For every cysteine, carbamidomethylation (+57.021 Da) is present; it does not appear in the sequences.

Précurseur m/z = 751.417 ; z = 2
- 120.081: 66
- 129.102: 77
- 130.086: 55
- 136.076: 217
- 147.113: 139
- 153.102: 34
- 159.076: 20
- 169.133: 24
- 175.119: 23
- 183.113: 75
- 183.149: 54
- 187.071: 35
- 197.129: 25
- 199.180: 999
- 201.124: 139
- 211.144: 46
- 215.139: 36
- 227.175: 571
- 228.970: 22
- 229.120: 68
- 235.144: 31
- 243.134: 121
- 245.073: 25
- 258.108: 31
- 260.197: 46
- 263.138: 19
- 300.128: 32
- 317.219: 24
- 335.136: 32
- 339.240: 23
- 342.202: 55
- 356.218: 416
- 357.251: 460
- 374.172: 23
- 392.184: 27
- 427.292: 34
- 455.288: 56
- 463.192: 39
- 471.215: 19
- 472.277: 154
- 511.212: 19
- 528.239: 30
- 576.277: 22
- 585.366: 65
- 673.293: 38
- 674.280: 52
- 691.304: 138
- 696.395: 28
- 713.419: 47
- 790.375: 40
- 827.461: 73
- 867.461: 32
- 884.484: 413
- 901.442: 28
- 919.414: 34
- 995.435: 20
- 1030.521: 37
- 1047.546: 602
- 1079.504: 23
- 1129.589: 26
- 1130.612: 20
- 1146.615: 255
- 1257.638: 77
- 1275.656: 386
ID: LIDIYGNQLDPLK
Estimated confidence: secure, 99%
PTMs: none
Monoisotopic mass: 1500.8188 Da
Matched intensity: 74%
Bonds covered: 11 of 12
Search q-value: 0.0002
Precursor neutral mass: 1500.819 Da
Stretches of unproven order: none
What each peak is:
- 120.081: 66 [?]
- 129.102: 77 [y(1)-H2O]
- 130.086: 55 [y(1)-NH3]
- 136.076: 217 [Y immonium]
- 147.113: 139 [y(1)]
- 153.102: 34 [?]
- 159.076: 20 [?]
- 169.133: 24 [?]
- 175.119: 23 [?]
- 183.113: 75 [?]
- 183.149: 54 [internal-PL-CO]
- 187.071: 35 [?]
- 197.129: 25 [?]
- 199.180: 999 [a(2)]
- 201.124: 139 [internal-ID-CO]
- 211.144: 46 [internal-PL]
- 215.139: 36 [?]
- 227.175: 571 [b(2)]
- 228.970: 22 [?]
- 229.120: 68 [internal-ID]
- 235.144: 31 [?]
- 243.134: 121 [?]
- 245.073: 25 [?]
- 258.108: 31 [?]
- 260.197: 46 [y(2)]
- 263.138: 19 [?]
- 300.128: 32 [internal-GNQ]
- 317.219: 24 [?]
- 335.136: 32 [internal-YGN]
- 339.240: 23 [y(3)-H2O]
- 342.202: 55 [b(3)]
- 356.218: 416 [?]
- 357.251: 460 [y(3)]
- 374.172: 23 [?]
- 392.184: 27 [internal-DIY]
- 427.292: 34 [a(4)]
- 455.288: 56 [b(4)]
- 463.192: 39 [internal-YGNQ]
- 471.215: 19 [?]
- 472.277: 154 [y(4)]
- 511.212: 19 [?]
- 528.239: 30 [?]
- 576.277: 22 [?]
- 585.366: 65 [y(5)]
- 673.293: 38 [?]
- 674.280: 52 [?]
- 691.304: 138 [?]
- 696.395: 28 [y(6)-NH3]
- 713.419: 47 [y(6)]
- 790.375: 40 [?]
- 827.461: 73 [y(7)]
- 867.461: 32 [y(8)-NH3]
- 884.484: 413 [y(8)]
- 901.442: 28 [?]
- 919.414: 34 [?]
- 995.435: 20 [?]
- 1030.521: 37 [y(9)-NH3]
- 1047.546: 602 [y(9)]
- 1079.504: 23 [?]
- 1129.589: 26 [?]
- 1130.612: 20 [?]
- 1146.615: 255 [?]
- 1257.638: 77 [y(11)-H2O]
- 1275.656: 386 [y(11)]

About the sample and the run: Sample details: organism: Metallosphaera javensis; material: whole cells; treatment: none (host monoculture). Peptides were generated by digestion with trypsin. MS/MS on Orbitrap Exploris 480, fragmentation by HCD.